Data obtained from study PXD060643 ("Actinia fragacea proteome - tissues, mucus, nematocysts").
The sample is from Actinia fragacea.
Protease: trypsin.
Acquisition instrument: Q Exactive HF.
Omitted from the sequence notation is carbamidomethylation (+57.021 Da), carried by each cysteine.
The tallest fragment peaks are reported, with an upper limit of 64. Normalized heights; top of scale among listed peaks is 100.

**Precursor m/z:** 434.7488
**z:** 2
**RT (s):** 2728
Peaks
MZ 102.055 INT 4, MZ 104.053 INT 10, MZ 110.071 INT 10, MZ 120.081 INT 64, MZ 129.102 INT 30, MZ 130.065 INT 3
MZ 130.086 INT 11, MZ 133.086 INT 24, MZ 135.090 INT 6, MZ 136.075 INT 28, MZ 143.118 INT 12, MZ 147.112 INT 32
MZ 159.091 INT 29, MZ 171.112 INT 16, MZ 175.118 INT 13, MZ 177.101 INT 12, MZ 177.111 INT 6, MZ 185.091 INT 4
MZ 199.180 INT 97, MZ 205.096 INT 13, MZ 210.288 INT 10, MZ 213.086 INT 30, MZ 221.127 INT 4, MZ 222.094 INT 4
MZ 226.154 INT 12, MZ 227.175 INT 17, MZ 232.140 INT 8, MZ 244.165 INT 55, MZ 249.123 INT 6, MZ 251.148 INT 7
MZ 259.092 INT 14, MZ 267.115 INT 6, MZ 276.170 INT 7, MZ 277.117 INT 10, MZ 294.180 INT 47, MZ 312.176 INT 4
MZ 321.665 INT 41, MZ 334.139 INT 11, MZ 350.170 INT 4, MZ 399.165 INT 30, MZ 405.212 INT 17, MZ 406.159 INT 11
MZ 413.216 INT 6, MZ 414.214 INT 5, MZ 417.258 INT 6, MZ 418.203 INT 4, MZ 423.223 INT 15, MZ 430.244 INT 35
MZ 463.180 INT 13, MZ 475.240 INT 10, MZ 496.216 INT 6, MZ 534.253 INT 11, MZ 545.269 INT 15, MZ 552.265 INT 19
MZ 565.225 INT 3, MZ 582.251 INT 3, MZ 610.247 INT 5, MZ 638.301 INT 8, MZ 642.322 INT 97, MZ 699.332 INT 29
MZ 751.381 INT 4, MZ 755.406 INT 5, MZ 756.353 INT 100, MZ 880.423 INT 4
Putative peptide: ILPDWPK
Probability: 99%
Other candidates: none found
Chemical formula: C43H65N9O10
Mass error: -2.8 ppm
Backbone bonds with an ion: 6 of 6
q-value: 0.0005
Stretches of unproven order: none
Explained peaks:
129.10 → y1-H2O
130.09 → y1-NH3
147.11 → y1
159.09 → imm(W)
199.18 → a2
226.15 → y2-H2O
227.18 → b2
244.17 → y2
321.67 → y5 2+
399.17 → int. PDW
413.22 → y3-NH3
430.24 → y3
496.22 → int. PDWP
545.27 → y4
642.32 → y5
755.41 → y6